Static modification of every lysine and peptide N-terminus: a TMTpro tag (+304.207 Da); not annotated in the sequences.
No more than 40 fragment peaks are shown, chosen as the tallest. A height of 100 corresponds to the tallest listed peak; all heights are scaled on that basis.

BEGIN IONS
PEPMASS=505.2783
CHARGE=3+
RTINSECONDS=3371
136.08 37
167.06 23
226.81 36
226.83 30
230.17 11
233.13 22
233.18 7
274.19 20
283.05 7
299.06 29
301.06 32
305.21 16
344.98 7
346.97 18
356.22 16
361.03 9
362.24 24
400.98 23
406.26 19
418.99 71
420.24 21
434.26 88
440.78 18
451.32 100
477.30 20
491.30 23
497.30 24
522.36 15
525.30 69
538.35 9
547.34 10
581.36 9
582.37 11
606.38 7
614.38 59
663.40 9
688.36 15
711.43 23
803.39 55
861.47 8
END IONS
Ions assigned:
m/z 136.08: imm(Y)
m/z 305.21: intact tag
m/z 356.22: y3++
m/z 362.24: b1+
m/z 451.32: y1+
m/z 497.30: a2+
m/z 525.30: b2+
m/z 614.38: y2+
m/z 688.36: b3+
m/z 711.43: y3+
m/z 803.39: b4+
Best hit: GYYDPYK (very strong, 99%)
Mods: only the fixed ones; Elemental formula: C60[13C]14H106N10[15N]4O19; Calculated mass: 1512.8110 Da; Error: +1.4 ppm; Intensity explained: 42%; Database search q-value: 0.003; Neutral mass: 1512.813 Da; Residues the ladder does not order: none

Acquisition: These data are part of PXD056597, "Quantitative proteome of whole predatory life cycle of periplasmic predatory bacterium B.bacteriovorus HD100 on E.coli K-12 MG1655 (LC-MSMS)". The sample under study is from Bdellovibrio bacteriovorus HD100. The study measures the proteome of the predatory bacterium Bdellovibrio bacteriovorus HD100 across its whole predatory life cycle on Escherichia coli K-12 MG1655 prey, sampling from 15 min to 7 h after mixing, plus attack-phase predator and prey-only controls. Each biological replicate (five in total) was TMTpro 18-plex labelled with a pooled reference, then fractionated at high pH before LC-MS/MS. Sample details: strain: HD100 and K-12 MG1655; material: cell pellet; genotype: wild type; medium: Ca/HEPES buffer. The protease here was trypsin. Data were collected on Orbitrap Fusion Lumos.